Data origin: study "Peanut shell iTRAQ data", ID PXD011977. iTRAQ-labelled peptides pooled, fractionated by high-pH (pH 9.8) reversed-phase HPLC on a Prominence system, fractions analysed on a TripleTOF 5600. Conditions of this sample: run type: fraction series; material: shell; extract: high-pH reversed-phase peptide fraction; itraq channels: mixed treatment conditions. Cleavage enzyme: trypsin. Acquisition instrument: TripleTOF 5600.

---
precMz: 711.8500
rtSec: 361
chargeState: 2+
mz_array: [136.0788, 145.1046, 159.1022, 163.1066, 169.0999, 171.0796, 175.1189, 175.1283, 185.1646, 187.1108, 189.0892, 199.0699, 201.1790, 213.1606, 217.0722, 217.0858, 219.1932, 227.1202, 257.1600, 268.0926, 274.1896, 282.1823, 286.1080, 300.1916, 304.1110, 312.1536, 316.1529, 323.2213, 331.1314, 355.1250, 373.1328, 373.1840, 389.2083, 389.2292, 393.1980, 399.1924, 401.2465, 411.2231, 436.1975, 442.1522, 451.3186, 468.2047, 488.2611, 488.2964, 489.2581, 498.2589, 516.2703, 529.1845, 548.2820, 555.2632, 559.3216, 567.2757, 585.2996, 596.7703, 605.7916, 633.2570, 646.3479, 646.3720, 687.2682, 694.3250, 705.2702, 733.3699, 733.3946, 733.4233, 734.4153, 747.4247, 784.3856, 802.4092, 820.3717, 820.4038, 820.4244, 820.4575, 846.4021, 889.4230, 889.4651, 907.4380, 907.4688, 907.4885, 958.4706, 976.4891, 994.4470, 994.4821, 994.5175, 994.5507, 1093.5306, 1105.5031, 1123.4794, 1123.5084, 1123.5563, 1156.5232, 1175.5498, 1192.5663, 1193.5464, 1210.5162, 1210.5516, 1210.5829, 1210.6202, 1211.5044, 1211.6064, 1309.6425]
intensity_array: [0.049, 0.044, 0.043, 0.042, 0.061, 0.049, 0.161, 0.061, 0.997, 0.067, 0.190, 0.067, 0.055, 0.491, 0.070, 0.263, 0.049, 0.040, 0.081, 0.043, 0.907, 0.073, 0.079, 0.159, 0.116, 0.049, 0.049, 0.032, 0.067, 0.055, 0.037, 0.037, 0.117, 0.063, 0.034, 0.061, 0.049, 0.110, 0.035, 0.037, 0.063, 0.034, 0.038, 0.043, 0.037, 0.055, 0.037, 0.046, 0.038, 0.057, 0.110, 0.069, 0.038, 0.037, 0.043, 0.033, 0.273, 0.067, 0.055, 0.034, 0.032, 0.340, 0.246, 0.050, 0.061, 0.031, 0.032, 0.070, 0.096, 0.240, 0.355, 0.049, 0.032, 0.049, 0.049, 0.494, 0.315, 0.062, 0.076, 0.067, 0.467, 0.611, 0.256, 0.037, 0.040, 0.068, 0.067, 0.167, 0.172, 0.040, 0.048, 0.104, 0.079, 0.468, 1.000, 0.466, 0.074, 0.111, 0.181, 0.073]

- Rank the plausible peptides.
  LVSESSSSSAVDVR
Est. probability: 0.99

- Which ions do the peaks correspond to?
  y1 = 175.1189 | a2 = 185.1646 | b2 = 213.1606 | y2-NH3 = 257.1600 | y2 = 274.1896 | b3-H2O = 282.1823 | b3 = 300.1916 | internal VSE = 316.1529 | y3 = 389.2083 | b4-H2O = 411.2231 | b5-H2O = 498.2589 | b5 = 516.2703 | y5 = 559.3216 | y12-H2O²⁺ = 596.7703 | y12²⁺ = 605.7916 | y6 = 646.3479 | y7 = 733.3946 | y8-H2O = 802.4092 | y8 = 820.4244 | y9-H2O = 889.4230 | y9 = 907.4380 | y10 = 994.4821 | y11-H2O = 1105.5031 | y11 = 1123.5084 | y12-H2O = 1192.5663 | y12-NH3 = 1193.5464 | y12 = 1210.5516 | y13 = 1309.6425

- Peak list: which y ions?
  y1, y2, y3, y5, y6, y7, y8, y9, y10, y11, y12 and y13.

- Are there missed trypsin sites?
  No, none.

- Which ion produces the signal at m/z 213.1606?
  m/z 213.1606 is b2: the first 2 residues (LV), charge 1+.